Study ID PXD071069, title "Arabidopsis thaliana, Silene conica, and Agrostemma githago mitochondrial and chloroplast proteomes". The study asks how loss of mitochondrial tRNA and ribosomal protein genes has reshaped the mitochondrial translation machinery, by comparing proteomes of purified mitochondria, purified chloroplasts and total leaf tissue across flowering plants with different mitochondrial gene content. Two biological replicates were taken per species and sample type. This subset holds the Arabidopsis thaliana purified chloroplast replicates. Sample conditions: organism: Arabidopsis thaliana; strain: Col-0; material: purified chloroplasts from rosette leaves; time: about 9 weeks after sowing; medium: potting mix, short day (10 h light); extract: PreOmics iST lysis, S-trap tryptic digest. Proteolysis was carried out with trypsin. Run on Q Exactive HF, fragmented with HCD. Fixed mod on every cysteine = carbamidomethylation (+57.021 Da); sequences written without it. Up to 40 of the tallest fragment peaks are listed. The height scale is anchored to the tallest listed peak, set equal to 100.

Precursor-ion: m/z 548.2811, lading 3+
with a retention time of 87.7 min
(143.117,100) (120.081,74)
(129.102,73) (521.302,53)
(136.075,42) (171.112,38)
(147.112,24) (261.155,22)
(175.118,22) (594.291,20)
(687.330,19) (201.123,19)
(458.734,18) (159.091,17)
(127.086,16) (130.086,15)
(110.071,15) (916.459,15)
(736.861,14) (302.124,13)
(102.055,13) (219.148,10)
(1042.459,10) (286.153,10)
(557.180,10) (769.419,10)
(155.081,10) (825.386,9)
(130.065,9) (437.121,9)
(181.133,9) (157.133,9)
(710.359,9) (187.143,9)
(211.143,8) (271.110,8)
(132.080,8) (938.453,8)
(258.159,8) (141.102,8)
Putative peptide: AVVWDGVHFTQAANK
Match probability: 90%
Formula: C75H111N21O21 | Error: -3.0 ppm | Explained intensity: 59%
Fragment ions: {"143.117": "a2", "120.081": "imm(F)", "129.102": "y1-18", "171.112": "b2", "147.112": "y1", "261.155": "y2", "594.291": "y11^2", "687.330": "y12^2", "458.734": "y8^2", "159.091": "imm(W)", "130.086": "y1-17", "110.071": "imm(H)", "916.459": "y8", "736.861": "y13^2", "286.153": "int. VW", "258.159": "int. VW-28"}